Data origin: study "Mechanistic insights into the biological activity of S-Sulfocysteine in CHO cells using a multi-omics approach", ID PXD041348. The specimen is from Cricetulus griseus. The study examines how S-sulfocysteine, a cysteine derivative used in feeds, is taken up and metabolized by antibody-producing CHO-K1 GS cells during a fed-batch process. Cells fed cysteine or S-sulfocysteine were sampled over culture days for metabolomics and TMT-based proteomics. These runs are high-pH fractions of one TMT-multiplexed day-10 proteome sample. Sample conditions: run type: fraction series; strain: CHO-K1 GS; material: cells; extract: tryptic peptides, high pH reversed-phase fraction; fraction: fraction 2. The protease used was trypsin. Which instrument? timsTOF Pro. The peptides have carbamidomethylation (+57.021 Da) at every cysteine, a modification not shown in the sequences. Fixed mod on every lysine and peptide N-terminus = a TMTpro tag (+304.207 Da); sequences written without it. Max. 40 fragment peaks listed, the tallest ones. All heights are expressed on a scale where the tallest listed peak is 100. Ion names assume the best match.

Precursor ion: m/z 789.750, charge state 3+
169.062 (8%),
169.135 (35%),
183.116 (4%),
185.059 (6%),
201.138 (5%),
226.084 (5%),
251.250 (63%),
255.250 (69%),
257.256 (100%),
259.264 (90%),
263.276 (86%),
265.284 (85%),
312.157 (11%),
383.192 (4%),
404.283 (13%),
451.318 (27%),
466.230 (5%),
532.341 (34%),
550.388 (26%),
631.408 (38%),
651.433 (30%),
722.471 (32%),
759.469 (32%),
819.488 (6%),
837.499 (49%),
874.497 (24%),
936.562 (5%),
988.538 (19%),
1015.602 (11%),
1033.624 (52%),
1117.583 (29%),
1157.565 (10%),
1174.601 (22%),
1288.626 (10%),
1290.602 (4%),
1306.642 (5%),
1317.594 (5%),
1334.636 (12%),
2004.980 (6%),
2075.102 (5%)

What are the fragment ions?
y1 +K at 451.318; y2 +V at 550.388; y3 +T at 651.433; y4 +A at 722.471; y5 +D at 837.499; y6 +V at 936.562; y7 +P at 1033.624; b1 +V at 404.283; b2 +Q at 532.341; b3 +V at 631.408; b4 +Q at 759.469; b5 +D at 874.497; b6 +N at 988.538; b7 +E at 1117.583; b8 +G at 1174.601; b9 +C at 1334.636; y5-H2O at 819.488; y7-H2O at 1015.602; b8-NH3 at 1157.565; b9-NH3 at 1317.594; a9 at 1306.642; int PVD at 312.157; int PVDA at 383.192

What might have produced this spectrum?
VQVQDNEGCPVDATVK (very strong)

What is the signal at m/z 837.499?
Ion: y5. m/z: 837.499. Corresponds to the last 5 residues (DATVK), charge 1+.

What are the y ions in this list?
y1, y2, y3, y4, y5, y6 and y7.